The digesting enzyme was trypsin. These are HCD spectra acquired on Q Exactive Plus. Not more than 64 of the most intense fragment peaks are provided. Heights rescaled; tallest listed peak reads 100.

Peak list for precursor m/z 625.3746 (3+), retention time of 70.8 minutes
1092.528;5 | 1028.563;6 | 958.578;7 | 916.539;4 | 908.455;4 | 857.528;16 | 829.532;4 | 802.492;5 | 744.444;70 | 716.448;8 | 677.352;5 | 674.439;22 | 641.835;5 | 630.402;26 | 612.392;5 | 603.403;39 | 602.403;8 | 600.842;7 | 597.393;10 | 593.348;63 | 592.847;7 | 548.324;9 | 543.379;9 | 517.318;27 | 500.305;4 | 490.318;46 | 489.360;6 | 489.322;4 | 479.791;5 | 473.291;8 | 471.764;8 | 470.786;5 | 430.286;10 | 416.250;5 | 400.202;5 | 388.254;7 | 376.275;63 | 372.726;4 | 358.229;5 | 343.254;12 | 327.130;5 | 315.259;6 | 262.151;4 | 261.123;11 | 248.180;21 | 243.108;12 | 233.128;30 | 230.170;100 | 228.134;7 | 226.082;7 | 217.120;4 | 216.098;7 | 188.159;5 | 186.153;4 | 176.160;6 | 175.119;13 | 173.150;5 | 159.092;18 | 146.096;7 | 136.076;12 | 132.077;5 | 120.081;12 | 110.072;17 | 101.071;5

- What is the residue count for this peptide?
  It has 13 residues.

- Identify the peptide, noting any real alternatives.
  (+229.16)-LSSLNLTNQALNK(+229.16), almost certain

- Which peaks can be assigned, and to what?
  [(101.071, "imm(Q)"), (216.098, "int. TN"), (228.134, "int. LN"), (230.170, "cleaved tag"), (243.108, "int. NQ"), (315.259, "a1"), (343.254, "b1"), (376.275, "y1"), (430.286, "b2"), (473.291, "y2-NH3"), (489.322, "a3"), (490.318, "y2"), (517.318, "b3"), (602.403, "a4"), (603.403, "y3"), (612.392, "b4-H2O"), (630.402, "b4"), (674.439, "y4"), (716.448, "a5"), (744.444, "b5"), (802.492, "y5"), (829.532, "a6"), (857.528, "b6"), (916.539, "y6"), (958.578, "b7")]